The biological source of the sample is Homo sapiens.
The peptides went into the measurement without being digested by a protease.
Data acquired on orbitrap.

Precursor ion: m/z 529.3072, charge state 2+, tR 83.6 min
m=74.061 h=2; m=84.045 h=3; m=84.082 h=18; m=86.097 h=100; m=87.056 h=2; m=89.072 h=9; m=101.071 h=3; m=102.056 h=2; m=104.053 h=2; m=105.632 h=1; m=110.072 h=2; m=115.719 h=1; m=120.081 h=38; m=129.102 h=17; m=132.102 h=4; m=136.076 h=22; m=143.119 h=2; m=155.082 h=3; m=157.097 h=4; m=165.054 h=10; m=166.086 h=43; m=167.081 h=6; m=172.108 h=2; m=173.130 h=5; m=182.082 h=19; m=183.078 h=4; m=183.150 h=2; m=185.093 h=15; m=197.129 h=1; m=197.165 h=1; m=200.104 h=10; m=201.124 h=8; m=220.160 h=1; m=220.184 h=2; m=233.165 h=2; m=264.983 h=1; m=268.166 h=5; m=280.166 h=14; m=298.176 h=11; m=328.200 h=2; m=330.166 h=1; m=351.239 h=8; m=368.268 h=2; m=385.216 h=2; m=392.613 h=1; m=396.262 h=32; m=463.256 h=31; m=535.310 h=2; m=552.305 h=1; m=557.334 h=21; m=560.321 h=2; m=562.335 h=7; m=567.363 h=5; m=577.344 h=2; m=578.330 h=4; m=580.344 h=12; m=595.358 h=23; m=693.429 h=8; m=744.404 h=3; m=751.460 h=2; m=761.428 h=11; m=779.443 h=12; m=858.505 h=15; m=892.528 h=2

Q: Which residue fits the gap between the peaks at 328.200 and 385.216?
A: Observed difference: 57.016. Matching residue: glycine (G). Residue mass: 57.021.

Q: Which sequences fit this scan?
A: {"AQKGPIPSLF": 0.99}

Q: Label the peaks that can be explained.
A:
* 166.086 = y1
* 463.256 = y4
* 858.505 = y8
* 200.104 = b2
* 328.200 = b3
* 385.216 = b4
* 595.358 = b6
* 779.443 = b8
* 892.528 = b9
* 183.078 = b2-NH3
* 577.344 = b6-H2O
* 578.330 = b6-NH3
* 761.428 = b8-H2O
* 172.108 = a2
* 567.363 = a6
* 155.082 = int(GP)
* 157.097 = int(PS-CO)
* 167.081 = int(PS-H2O)
* 173.130 = int(SL-CO)
* 185.093 = int(PS)
* 201.124 = int(SL)
* 268.166 = int(GPI)
* 280.166 = int(IPS-H2O)
* 298.176 = int(IPS)
* 396.262 = int(KGPI)
* 84.045 = imm. Q-NH3
* 84.082 = imm. K-NH3
* 86.097 = imm. L/I
* 101.071 = imm. Q
* 120.081 = imm. F

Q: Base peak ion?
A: m/z 86.097 is assigned as imm. L/I, that is, the immonium ion of leucine or isoleucine.

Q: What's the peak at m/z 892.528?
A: Identity of m/z 892.528: b9 - the first 9 residues (AQKGPIPSL), charge 1+.

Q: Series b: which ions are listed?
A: b2, b3, b4, b6, b8 and b9.

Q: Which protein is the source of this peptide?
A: Death-inducer obliterator 1 (DIDO1, Q9BTC0), residues 1802 to 1811.